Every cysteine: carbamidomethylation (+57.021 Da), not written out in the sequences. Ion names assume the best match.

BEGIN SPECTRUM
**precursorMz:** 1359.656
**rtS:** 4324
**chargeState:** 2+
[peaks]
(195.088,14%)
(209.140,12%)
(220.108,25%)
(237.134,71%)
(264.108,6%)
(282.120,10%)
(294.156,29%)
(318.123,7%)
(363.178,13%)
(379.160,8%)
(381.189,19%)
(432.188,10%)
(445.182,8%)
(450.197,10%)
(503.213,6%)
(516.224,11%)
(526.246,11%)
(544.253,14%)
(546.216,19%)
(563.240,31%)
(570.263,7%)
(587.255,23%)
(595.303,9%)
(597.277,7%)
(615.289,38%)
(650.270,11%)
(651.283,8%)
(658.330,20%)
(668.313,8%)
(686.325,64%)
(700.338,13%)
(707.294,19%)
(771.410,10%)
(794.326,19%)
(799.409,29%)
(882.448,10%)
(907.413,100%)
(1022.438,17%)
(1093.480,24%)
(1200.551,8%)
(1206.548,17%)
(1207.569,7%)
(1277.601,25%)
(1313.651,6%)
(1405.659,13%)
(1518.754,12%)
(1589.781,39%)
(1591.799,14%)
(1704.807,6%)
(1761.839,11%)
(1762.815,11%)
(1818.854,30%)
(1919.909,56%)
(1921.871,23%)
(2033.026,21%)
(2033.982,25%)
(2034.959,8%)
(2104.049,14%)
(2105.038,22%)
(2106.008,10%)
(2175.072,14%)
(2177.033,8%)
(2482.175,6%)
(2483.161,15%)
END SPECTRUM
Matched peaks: y4 563.24, y5 +S 650.27, y6 +G 707.29, y7 +S 794.33, y8 +L 907.41, y9 +D 1022.44, y10 +A 1093.48, y11 +L 1206.55, y12 +A 1277.60, y13 +Q 1405.66, y14 +L 1518.75, y15 +A 1589.78, y16 +D 1704.81, y17 +G 1761.84, y18 +G 1818.85, y19 +T 1919.91, y21 +AI 2104.05, y22 +A 2175.07, y25 +GSY 2482.18, b2 +VH 237.13, b3 +G 294.16, b4 +S 381.19, b5 +Y 544.25, b6 +A 615.29, b7 +A 686.33, b8 +I 799.41, b13 1200.55, b14 +L 1313.65, y2-NH3 318.12, y4-NH3 546.22, b4-H2O 363.18, b5-H2O 526.25, b6-H2O 597.28, b7-H2O 668.31, b9-H2O 882.45, a2 209.14, a7 658.33, internal-HG 195.09, internal-HGS-H2O 264.11, internal-HGS 282.12, internal-GSYA 379.16, internal-HGSY 445.18, y21+i 2105.04, y25+i 2483.16
Plausible peptides:
* VHGSYAAITGGDALQALADLSGSPMCR, 0.99
Intensity explained: 78% | Backbone bonds with an ion: 22 of 26 | Order taken from the database: V1-H2, P24-R27

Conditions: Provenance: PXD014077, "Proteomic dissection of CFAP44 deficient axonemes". Organism: Leishmania mexicana MHOM/GT/2001/U1103. Conditions of this sample: strain: MHOM/GT/2001/U1103 Cas9 T7; material: flagellar skeletons (axonemes) of promastigotes; genotype: parental (Cas9 T7); extract: detergent- and salt-insoluble flagellar skeleton fraction. The protease used was trypsin. Peptides were fragmented with HCD and the spectra were recorded on Q Exactive.